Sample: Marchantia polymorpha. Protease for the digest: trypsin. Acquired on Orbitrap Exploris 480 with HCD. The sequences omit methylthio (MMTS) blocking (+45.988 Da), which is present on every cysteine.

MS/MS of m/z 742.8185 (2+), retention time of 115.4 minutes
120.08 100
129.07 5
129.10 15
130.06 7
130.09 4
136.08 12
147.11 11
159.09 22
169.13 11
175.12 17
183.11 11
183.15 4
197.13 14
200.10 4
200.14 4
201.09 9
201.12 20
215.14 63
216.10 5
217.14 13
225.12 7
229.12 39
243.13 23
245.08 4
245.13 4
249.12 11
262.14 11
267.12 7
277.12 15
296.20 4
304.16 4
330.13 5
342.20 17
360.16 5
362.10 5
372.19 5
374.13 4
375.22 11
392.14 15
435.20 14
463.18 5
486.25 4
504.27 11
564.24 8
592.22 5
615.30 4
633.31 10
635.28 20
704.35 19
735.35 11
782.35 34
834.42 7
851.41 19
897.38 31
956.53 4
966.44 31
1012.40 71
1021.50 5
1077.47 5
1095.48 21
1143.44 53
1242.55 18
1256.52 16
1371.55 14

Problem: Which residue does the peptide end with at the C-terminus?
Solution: Arginine (R).

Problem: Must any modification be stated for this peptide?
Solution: Nope.

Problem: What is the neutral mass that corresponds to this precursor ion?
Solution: The m/z less the proton mass (1.00728), all multiplied by 2, is 1483.622 Da.

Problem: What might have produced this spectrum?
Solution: LDLMDDFAEMER, probability 99%

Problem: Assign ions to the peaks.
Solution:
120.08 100 imm(F)
129.07 5 unassigned
129.10 15 unassigned
130.06 7 unassigned
130.09 4 unassigned
136.08 12 unassigned
147.11 11 unassigned
159.09 22 unassigned
169.13 11 unassigned
175.12 17 y1
183.11 11 unassigned
183.15 4 unassigned
197.13 14 unassigned
200.10 4 unassigned
200.14 4 unassigned
201.09 9 AE internal
201.12 20 a2
215.14 63 unassigned
216.10 5 unassigned
217.14 13 LM-CO internal
225.12 7 unassigned
229.12 39 b2
243.13 23 unassigned
245.08 4 unassigned
245.13 4 LM internal
249.12 11 unassigned
262.14 11 unassigned
267.12 7 unassigned
277.12 15 unassigned
296.20 4 unassigned
304.16 4 y2
330.13 5 unassigned
342.20 17 b3
360.16 5 DLM internal
362.10 5 MDD internal
372.19 5 unassigned
374.13 4 unassigned
375.22 11 unassigned
392.14 15 unassigned
435.20 14 y3
463.18 5 DFAE internal
486.25 4 unassigned
504.27 11 unassigned
564.24 8 y4
592.22 5 unassigned
615.30 4 unassigned
633.31 10 unassigned
635.28 20 y5
704.35 19 unassigned
735.35 11 unassigned
782.35 34 y6
834.42 7 unassigned
851.41 19 unassigned
897.38 31 y7
956.53 4 unassigned
966.44 31 unassigned
1012.40 71 y8
1021.50 5 unassigned
1077.47 5 unassigned
1095.48 21 unassigned
1143.44 53 y9
1242.55 18 unassigned
1256.52 16 y10
1371.55 14 y11

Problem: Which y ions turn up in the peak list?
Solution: y1, y2, y3, y4, y5, y6, y7, y8, y9, y10 and y11.

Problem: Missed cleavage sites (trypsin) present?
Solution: Missed sites: 0.

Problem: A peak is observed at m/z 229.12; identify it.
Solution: m/z: 229.12 | Ion: b2 | Description: the first 2 residues (LD), charge 1+

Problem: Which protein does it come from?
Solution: Uncharacterized protein (Mp_1g20920, A0AAF6ASG5), residues 504 to 515 (shared; other genes: 1).